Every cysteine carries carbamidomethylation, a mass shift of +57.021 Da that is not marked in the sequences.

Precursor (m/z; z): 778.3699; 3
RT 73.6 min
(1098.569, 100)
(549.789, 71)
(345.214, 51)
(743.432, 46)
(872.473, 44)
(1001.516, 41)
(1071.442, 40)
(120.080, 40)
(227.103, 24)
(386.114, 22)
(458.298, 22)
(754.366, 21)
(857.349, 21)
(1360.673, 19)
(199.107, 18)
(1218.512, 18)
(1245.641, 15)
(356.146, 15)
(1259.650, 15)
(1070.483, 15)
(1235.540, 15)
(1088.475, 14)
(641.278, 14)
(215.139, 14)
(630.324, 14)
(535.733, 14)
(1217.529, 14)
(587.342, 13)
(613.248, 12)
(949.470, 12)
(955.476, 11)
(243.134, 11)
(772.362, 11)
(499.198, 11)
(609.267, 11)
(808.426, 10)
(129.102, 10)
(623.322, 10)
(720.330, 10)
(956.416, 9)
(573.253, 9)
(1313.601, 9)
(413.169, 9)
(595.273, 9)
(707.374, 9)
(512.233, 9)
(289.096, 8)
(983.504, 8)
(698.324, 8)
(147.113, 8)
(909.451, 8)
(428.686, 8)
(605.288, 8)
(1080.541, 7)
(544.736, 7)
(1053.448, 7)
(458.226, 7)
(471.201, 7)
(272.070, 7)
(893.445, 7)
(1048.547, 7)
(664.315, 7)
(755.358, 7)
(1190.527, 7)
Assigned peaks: {"y10": 1098.569, "y10^2": 549.789, "y3": 345.214, "y7": 743.432, "y8": 872.473, "y9": 1001.516, "b9-NH3": 1071.442, "Imm-F": 120.080, "int(PE)": 227.103, "b3-NH3": 386.114, "y4": 458.298, "b7-NH3": 857.349, "y12": 1360.673, "int(PT)": 199.107, "b10-NH3": 1218.512, "y11": 1245.641, "int(PEE)": 356.146, "b10": 1235.540, "b9": 1088.475, "int(PEEGVE)": 641.278, "int(EL-CO)": 215.139, "b9-H2O^2": 535.733, "b10-H2O": 1217.529, "y5": 587.342, "int(EL)": 243.134, "p-H2O^3": 772.362, "b4-NH3": 499.198, "b10-H2O^2": 609.267, "y1-H2O": 129.102, "y11^2": 623.322, "b8-NH3": 956.416, "int(PEEG)": 413.169, "int(PEEGV)": 512.233, "b2": 289.096, "y9-H2O": 983.504, "y1": 147.113, "y16^2": 909.451, "b7-H2O^2": 428.686, "b9^2": 544.736, "int(DKDV)": 458.226, "b2-NH3": 272.070}
Candidate: QCNLDKDVDFPEEGVELPTK
Est. probability: 99%
Lower-ranked matches: n/a
Formula: C100H157N25O37S | Calculated mass: 2332.0893 Da | Share of listed intensity explained: 79% | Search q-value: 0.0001

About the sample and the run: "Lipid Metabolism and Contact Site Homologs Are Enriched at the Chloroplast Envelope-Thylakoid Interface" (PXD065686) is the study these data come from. Sample source (organism): Lathyrus oleraceus. Recorded for this sample: material: chloroplast membrane fraction; extract: sucrose gradient membrane fraction, in-gel tryptic digest. Protein digestion was performed with trypsin. The instrument used was Orbitrap Eclipse.